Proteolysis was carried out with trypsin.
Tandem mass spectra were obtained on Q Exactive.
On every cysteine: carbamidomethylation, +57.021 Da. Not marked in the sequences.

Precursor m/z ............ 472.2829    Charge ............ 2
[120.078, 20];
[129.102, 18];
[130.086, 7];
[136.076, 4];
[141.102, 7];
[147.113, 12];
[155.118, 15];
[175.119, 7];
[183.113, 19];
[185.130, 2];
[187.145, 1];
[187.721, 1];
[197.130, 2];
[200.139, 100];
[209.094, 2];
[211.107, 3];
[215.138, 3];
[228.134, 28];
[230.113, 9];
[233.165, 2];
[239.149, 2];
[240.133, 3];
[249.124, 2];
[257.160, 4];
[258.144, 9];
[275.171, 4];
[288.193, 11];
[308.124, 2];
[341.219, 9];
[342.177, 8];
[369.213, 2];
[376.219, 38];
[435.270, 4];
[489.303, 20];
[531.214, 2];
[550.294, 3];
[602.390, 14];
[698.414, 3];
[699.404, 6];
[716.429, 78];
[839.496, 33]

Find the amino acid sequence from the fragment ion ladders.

The precursor is at m/z 472.2829, its charge is 2+, and its neutral mass is 942.551 Da.

y series, reading in from the C-terminus, initial value water plus a proton (19.018):
y1 147.113: +128.095 = K
y2 275.171: +128.058 = Q
y3 376.219: +101.048 = T
y4 489.303: +113.084 = L/I
y5 602.390: +113.087 = L/I
y6 716.429: +114.039 = N
The gap from the last y ion to the whole peptide (MH+) is 227.13, which corresponds to possibly A + R, or L/I + N, or Q + V (order not shown)

From the N-terminus, the b series, with one proton (1.007) as its origin:
b2 228.134: +227.127 = possibly A + R, or L/I + N, or Q + V (order not shown)
b3 342.177: +114.043 = N

From these steps alone: [227.127 Da]NLLTQK. Read L as L or I.

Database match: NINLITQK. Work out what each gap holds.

NI weighs 227.127, for the gap of 227.127.
Calculated mass 942.550 Da; observed 942.551 Da.

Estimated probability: 99%
Peak annotations: {"147.113": "y1", "275.171": "y2", "376.219": "y3", "489.303": "y4", "602.390": "y5", "716.429": "y6", "228.134": "b2", "342.177": "b3", "129.102": "y1-H2O", "130.086": "y1-NH3", "257.160": "y2-H2O", "258.144": "y2-NH3", "698.414": "y6-H2O", "699.404": "y6-NH3", "211.107": "b2-NH3", "200.139": "a2", "187.145": "int(IT-CO)", "197.130": "int(IT-H2O)", "215.138": "int(IT)", "230.113": "int(TQ)", "341.219": "int(INL)"}